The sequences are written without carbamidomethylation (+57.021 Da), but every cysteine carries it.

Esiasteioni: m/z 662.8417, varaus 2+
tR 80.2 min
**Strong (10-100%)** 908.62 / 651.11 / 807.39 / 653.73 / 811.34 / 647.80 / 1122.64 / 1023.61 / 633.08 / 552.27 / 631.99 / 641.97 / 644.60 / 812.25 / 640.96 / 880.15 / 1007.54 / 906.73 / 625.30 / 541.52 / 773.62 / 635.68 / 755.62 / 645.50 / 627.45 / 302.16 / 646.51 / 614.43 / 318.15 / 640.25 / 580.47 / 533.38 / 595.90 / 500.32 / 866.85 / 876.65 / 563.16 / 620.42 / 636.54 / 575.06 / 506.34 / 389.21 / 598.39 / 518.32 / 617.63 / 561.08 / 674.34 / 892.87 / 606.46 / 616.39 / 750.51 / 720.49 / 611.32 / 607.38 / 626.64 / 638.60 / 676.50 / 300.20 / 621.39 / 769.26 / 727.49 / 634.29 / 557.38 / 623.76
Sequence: TTDVTGVVHLPEG
Assignment confidence: 0.99
Other possibilities: none
Modifications: none | Elemental formula: C57H93N15O21 | Calculated monoisotopic mass: 1323.6670 Da | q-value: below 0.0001 | Observed mass: 1323.669 Da | Order not fixed by the main ion series: H9-L10, P11-G13
Marked peaks:
ion	m/z
b3-H2O	300.20
y3	302.16
b3	318.15
a4	389.21
b5-H2O	500.32
b5	518.32
y5	552.27
y6	651.11
parent-H2O(2+)	653.73
b7	674.34
y7	750.51
b8	773.62
y8	807.39
y9	908.62
y10	1007.54
b10	1023.61
y11	1122.64

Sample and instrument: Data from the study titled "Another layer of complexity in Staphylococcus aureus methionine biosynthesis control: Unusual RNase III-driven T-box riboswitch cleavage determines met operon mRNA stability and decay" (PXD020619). organism=Staphylococcus aureus subsp. aureus str. Newman. Recorded for this sample: strain: Newman; material: cells; medium: chemically defined medium without methionine; treatment: methionine addition after methionine deprivation; dose: 10 mM methionine; time: 240 min after methionine addition; method: Orbitrap Elite, label-free. The digesting enzyme was trypsin. Fragmentation by CID. MS2 resolution: low (0.5 m/z tolerance).